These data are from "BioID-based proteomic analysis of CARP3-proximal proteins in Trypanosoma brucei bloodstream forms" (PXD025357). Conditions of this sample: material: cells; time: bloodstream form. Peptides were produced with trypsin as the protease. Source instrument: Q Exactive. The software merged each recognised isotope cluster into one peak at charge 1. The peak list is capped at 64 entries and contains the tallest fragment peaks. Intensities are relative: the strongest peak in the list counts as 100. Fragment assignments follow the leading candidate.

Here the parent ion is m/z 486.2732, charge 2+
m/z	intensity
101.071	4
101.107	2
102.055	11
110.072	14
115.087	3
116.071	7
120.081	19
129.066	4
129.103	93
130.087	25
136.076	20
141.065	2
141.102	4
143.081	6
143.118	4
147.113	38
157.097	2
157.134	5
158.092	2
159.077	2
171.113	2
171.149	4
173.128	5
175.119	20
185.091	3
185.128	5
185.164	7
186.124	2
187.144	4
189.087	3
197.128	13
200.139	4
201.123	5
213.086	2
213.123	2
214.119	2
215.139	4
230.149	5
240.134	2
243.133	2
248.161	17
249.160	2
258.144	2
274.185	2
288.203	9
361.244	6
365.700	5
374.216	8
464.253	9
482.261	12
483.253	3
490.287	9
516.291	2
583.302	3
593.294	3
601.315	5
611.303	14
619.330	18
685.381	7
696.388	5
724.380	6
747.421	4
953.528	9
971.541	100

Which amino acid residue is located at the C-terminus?
K (lysine).

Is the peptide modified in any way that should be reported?
Yes, this peptide carries cyclisation to pyroglutamate on the N-terminus.

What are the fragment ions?
101.071 imm Q
101.107 imm K
102.055 imm E
129.103 y1-H2O
130.087 y1-NH3
147.113 y1
197.128 a2
230.149 y2-H2O
248.161 y2
361.244 y3
365.700 y6-NH3(2+)
374.216 y6(2+)
464.253 b4-H2O
482.261 b4
490.287 y4
593.294 b5-H2O
601.315 y5-H2O
611.303 b5
619.330 y5
747.421 y6
971.541 precursor

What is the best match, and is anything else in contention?
[-17.0265]-QLKEELTK (prob. 0.99)

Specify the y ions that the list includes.
y1, y2, y3, y4, y5 and y6.

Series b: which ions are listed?
b4 and b5.

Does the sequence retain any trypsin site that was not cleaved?
Missed cleavages: 1; C-terminal to K3.